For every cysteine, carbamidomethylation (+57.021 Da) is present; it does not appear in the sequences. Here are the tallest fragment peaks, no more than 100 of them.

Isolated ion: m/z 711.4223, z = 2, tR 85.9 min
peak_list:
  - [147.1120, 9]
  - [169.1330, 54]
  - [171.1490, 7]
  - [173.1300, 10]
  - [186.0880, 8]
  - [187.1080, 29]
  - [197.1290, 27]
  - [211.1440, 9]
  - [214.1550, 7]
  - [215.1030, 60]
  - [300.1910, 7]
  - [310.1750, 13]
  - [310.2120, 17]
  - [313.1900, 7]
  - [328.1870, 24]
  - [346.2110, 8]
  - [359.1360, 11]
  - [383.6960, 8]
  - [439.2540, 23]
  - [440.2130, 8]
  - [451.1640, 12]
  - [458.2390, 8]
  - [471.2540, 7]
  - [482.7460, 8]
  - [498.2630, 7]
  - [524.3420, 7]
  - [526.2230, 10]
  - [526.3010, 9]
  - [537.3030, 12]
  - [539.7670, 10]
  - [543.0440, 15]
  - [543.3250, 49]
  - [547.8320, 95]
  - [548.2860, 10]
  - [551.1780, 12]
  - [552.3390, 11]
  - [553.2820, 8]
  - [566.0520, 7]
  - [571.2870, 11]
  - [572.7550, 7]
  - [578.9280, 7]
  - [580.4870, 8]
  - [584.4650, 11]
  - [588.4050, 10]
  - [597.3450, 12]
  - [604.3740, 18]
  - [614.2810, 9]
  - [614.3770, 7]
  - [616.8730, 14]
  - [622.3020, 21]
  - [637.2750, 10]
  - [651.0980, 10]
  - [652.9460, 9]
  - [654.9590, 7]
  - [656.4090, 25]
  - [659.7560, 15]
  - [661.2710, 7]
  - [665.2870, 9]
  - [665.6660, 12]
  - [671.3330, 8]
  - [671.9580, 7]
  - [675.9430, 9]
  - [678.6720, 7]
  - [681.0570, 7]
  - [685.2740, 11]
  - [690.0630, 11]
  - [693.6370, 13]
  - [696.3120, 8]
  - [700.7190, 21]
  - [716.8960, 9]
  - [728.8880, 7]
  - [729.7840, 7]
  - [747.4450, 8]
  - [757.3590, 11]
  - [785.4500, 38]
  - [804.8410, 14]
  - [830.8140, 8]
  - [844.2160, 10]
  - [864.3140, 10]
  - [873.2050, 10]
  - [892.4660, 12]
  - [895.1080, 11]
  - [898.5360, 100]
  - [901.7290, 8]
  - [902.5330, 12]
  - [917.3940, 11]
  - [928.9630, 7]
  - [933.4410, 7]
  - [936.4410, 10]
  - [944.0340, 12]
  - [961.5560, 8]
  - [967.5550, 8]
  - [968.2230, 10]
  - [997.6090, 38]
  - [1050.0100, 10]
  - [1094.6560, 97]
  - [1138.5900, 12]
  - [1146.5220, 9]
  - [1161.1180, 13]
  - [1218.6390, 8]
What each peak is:
- y5+, 543.33
- y6+, 656.41
- y7+, 785.45
- y8+, 898.54
- y9+, 997.61
- y10+, 1094.66
- y10++, 547.83
- y11++, 604.37
- b2+, 215.10
- b3+, 328.19
- y5-NH3+, 526.30
- b3-H2O+, 310.18
- a2+, 187.11
- a3+, 300.19
- internal-VLP, 310.21
- internal-PVLE, 439.25
- internal-PVLEL, 552.34
Possible identities:
1) DVLPVLELPALSR (high)
Mods: none; Calculated monoisotopic mass: 1420.8290 Da; Precursor mass error: +0.8 ppm; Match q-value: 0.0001; Protein: MutS domain protein (MSH1, S8FZK4); Location: 1998-2010; Species: Toxoplasma gondii; Precursor neutral mass: 1420.830 Da

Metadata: The sample derives from Toxoplasma gondii ME49. The sample: extract: streptavidin enrichment of biotinylated proteins, in-gel tryptic digest. Protein cleavage by trypsin.